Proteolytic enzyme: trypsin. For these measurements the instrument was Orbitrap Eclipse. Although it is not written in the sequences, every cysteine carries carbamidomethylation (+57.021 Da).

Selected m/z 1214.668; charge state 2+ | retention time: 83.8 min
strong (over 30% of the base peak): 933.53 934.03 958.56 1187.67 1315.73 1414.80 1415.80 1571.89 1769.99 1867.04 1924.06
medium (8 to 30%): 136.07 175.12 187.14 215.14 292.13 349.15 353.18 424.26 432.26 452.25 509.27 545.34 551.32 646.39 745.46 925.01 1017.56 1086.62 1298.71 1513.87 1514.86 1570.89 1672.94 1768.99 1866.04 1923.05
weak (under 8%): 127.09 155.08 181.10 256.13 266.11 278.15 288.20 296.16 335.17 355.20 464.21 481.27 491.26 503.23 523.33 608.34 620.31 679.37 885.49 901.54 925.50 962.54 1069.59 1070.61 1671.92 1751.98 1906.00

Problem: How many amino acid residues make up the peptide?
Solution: Peptide length = 24 residues.

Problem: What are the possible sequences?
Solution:
1) TIYQGPPTGVVQTQGGVVTLGSIR: firm

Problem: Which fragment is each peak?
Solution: y14 isotope at 1415.80, y14 at 1414.80, y13 at 1315.73, y12 at 1187.67, y16 isotope at 1571.89, y10 at 958.56, y19^2 at 933.53, a2 at 187.14, y6 at 646.39, y11 at 1086.62, y16 at 1570.89, y4 at 432.26, Y immonium at 136.07, int YQ at 292.13, y1 at 175.12, y18 at 1768.99, b2 at 215.14, int PPTGV at 452.25, y7 at 745.46, y15 isotope at 1514.86, y19-NH3^2 at 925.01, y19 at 1866.04, y20 at 1923.05, int PPTGVV at 551.32, y13-NH3 at 1298.71, y5 at 545.34, int YQG at 349.15, y15 at 1513.87, int GPPT at 353.18, y21-NH3^2 at 1017.56, int GP-CO at 127.09, int GP at 155.08, y9 at 901.54, y18-NH3 at 1751.98, int PTGV at 355.20, int PPT-H2O at 278.15, int PPT at 296.16, y2 at 288.20, y17 at 1671.92, y11-NH3 at 1069.59, int PTG at 256.13

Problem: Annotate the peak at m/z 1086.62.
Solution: m/z 1086.62: y11, the last 11 residues (QGGVVTLGSIR), charge 1+.

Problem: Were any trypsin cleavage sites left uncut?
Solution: No.

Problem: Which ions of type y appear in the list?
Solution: y1, y2, y4, y5, y6, y7, y9, y10, y11, y12, y13, y14, y15, y16, y17, y18, y19 and y20.